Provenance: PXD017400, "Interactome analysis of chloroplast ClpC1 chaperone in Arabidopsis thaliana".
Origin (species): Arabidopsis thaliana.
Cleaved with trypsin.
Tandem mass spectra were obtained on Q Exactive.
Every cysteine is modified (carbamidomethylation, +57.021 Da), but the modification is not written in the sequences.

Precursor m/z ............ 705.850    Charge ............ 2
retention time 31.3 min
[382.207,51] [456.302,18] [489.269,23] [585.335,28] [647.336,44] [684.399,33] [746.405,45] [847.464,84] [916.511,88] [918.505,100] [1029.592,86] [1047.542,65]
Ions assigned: y8 918.505 | y7 847.464 | y9 1047.542 | y6 684.399 | y5 585.335
Rank 1: EAYEAYVELAPR
How sure: 90%
Modified residues: none; Theoretical neutral mass: 1409.6827 Da; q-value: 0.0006; Order not shown by the fragments: E1-Y3, E8-R12